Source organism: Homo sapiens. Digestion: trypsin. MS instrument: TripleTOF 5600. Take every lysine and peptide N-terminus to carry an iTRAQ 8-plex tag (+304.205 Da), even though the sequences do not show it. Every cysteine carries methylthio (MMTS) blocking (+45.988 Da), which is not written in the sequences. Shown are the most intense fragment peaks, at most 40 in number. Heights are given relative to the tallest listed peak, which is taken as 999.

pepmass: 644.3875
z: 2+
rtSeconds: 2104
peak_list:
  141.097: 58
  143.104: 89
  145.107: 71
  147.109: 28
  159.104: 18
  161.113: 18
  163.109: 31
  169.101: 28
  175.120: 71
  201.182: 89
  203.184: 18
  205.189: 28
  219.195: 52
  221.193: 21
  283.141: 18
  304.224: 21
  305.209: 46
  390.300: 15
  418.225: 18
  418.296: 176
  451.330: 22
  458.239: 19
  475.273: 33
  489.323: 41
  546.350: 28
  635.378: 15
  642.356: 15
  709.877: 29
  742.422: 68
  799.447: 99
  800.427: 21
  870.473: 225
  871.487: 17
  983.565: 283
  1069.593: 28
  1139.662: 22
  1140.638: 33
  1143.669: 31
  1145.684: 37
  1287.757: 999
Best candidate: IAGPGLGSGVR (90%)
Mods: only the fixed ones
Molecular formula: C49[13C]7H98N17[15N]O16
Monoisotopic mass: 1286.7613 Da
Precursor error: -0.7 ppm
Backbone bonds with an ion: 4 of 10
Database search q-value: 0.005
Measured neutral mass: 1286.760 Da
Stretches of unproven order: P4-V10
Peaks accounted for:
m/z 175.120: y1+
m/z 283.141: AGPG internal
m/z 390.300: a1+
m/z 418.296: b1+
m/z 458.239: y5-NH3+
m/z 546.350: b3+
m/z 635.378: prec-H2O++
m/z 742.422: y8+
m/z 799.447: y9+
m/z 870.473: y10+